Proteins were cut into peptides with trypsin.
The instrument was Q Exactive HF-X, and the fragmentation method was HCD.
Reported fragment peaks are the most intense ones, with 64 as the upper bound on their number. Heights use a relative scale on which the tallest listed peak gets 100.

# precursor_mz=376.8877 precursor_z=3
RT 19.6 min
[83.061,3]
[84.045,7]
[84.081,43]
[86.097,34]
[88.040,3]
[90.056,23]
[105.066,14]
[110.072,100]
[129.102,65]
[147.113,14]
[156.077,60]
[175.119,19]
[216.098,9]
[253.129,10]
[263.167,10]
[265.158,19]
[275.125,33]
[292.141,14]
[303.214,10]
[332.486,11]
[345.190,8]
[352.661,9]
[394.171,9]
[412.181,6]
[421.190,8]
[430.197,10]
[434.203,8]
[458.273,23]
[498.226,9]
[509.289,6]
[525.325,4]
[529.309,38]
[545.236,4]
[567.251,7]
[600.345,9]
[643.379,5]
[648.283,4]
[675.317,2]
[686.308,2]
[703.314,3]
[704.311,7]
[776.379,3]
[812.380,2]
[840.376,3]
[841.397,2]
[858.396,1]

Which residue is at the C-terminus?
Arginine, written R.

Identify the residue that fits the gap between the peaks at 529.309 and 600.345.
The two peaks differ by 71.036; this matches alanine (A), residue mass 71.037.

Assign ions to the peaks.
175.119  y1 +R
303.214  y2 +K
345.190  b3 +RTS
458.273  b4 +I
529.309  b5 +A
265.158  b5^2
600.345  b6 +A
84.045  E-H2O immonium
84.081  K-NH3 immonium
86.097  L/I immonium

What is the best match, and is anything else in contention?
RTSIAAPEKR
Estimated confidence: 0.99

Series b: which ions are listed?
b3, b4, b5 and b6.